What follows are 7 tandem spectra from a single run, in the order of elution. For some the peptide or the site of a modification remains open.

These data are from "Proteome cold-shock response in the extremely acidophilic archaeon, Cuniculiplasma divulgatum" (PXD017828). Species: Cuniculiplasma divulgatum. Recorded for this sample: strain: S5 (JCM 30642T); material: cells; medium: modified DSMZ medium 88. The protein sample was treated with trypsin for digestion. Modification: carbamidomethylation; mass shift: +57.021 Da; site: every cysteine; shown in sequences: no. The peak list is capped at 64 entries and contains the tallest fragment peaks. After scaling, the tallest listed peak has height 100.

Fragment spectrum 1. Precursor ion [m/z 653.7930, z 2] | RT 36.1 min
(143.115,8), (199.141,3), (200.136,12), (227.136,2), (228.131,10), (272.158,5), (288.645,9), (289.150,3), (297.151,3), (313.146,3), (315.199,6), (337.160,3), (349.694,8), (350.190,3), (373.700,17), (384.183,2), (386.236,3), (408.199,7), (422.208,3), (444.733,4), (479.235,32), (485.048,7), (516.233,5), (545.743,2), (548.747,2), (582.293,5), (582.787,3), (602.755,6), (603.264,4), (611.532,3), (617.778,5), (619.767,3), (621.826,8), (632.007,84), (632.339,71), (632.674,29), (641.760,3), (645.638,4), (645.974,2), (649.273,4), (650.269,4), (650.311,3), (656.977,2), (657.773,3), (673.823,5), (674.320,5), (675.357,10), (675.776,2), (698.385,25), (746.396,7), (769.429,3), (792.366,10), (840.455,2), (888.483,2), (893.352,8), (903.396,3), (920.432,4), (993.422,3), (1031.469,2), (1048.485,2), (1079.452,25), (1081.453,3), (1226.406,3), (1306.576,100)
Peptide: none found

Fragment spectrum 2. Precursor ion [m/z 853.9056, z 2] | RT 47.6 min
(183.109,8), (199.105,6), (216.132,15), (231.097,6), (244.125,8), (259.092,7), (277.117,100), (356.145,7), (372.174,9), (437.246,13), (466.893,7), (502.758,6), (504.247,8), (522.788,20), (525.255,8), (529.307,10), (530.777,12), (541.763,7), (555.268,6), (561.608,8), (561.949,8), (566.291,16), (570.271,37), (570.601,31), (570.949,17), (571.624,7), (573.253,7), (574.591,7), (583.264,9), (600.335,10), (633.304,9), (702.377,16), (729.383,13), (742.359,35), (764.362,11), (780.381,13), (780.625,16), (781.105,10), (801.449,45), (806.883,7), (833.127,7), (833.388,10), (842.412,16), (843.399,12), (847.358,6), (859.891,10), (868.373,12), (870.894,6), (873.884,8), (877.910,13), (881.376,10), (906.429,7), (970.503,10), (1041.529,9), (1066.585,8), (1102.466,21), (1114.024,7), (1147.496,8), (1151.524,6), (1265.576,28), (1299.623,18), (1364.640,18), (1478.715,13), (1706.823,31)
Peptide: EVNTENVGIEAGPVEK with a sodium ion in place of a proton (+21.982 Da); the site is not settled - doubtful
Marked peaks:
precursor: 1706.82
y13: 1364.64
y15-18(2+): 780.38
y14: 1478.72
b8: 843.40
y5: 529.31
y6: 600.34
b5: 573.25

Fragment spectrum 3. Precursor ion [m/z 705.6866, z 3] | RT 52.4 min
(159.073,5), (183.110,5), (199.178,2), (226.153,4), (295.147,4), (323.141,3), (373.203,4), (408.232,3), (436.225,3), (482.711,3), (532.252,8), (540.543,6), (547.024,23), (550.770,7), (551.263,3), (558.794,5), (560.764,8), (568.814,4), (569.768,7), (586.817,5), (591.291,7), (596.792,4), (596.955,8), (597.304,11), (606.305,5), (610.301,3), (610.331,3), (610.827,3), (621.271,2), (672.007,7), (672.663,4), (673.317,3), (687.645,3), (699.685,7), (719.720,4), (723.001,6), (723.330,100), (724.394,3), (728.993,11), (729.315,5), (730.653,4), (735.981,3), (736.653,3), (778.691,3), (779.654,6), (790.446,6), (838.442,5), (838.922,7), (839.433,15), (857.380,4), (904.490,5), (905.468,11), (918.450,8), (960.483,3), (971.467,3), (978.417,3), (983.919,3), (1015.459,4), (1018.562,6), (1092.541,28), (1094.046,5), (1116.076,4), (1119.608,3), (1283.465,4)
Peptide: TPDGNQFVHTLN(+0.98)GTAIATTR - tentative
Marked peaks:
y9: 905.47
y19(3+): 672.01
precursor-18(3+): 699.69
y10: 1018.56
y8: 790.45
b11-18(2+): 596.79
y11: 1119.61

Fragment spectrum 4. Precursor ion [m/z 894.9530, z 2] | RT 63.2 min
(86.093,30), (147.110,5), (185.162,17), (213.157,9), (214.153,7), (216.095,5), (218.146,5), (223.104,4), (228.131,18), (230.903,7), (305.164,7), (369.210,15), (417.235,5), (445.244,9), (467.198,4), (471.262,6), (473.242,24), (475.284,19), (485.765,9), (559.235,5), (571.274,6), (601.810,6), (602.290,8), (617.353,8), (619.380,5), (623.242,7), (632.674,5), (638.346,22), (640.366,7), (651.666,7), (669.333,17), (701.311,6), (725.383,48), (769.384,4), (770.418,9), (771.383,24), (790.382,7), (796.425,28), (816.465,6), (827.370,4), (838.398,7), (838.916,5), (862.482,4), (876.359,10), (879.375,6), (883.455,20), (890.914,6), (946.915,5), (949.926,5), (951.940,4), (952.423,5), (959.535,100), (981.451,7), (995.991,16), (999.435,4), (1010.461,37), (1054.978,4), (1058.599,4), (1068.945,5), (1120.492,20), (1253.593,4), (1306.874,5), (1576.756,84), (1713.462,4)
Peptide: LVTNLDDLSASYLGSAK with a sodium ion in place of a proton (+21.982 Da) (unlocalised) - fairly confident
Marked peaks:
y15: 1576.76
y7: 725.38
immonium L/I: 86.09
y8: 796.43
y6: 638.35
y9: 883.46
y5: 475.28
a2: 185.16
b2: 213.16
y16(2+): 838.40
y1: 147.11
internal-GSA: 216.10
y2: 218.15

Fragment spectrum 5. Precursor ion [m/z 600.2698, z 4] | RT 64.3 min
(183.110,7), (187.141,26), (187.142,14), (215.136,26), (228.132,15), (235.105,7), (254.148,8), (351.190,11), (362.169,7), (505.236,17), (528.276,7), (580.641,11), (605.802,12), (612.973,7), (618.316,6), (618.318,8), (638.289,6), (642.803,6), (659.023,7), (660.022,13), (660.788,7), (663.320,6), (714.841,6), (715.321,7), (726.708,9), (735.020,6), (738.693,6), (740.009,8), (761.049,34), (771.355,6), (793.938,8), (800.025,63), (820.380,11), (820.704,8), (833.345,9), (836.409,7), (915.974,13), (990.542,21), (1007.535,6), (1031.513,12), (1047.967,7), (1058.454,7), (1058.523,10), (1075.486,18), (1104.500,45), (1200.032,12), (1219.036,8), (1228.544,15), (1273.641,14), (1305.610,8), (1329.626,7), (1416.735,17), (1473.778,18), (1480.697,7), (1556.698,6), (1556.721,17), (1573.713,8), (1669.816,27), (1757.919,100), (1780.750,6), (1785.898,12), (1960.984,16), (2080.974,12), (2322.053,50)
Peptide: LQYVGEDPTDSGGYFIIGGSER, carrying a potassium ion in place of a proton (+37.956 Da) at an undetermined site - tentative
Marked peaks:
precursor(3+): 800.03
y5: 505.24
y6: 618.32
b16: 1780.75

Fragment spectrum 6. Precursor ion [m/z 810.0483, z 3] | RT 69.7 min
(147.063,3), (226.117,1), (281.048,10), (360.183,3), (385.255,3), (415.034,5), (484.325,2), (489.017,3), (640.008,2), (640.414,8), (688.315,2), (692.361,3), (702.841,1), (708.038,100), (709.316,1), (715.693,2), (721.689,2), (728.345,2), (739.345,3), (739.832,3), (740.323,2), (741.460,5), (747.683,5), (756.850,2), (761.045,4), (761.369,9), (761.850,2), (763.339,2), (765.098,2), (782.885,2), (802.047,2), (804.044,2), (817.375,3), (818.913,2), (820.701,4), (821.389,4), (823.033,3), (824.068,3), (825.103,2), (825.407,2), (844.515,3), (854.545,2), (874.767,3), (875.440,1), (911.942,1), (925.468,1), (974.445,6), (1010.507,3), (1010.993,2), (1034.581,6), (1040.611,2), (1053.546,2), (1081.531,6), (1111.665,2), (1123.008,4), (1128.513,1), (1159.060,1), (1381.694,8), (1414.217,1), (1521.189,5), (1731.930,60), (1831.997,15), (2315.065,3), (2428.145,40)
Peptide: IATDSLQIFGGYGYTTDLDAER, carrying a sodium ion in place of a proton (+21.982 Da) at an undetermined site - tentative / YM(+15.99)ADHQWASNTFEKLSENLK - doubtful
Marked peaks for the first candidate:
y21: 2315.07
precursor-18(3+): 804.04
y6: 740.32

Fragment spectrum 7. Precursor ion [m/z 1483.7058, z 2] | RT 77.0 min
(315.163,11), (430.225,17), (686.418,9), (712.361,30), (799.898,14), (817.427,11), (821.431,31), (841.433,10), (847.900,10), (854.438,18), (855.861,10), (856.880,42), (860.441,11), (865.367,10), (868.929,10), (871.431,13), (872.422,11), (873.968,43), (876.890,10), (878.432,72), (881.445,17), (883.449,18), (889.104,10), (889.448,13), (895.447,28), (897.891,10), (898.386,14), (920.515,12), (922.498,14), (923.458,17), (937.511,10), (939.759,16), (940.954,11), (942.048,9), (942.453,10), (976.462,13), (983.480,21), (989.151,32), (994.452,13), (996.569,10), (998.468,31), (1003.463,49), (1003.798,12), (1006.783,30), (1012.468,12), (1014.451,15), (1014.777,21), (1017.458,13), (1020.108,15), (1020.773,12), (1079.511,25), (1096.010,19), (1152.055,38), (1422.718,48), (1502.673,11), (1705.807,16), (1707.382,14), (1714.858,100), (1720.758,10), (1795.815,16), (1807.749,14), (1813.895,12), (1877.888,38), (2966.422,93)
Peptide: ANNSLWITTSPGDDAPEEFYAVIETPK selected as M+1 - tentative
Marked peaks:
y12: 1422.72
y17: 1877.89
b9-18: 983.48
y15-18: 1705.81
y8: 920.52
y6: 686.42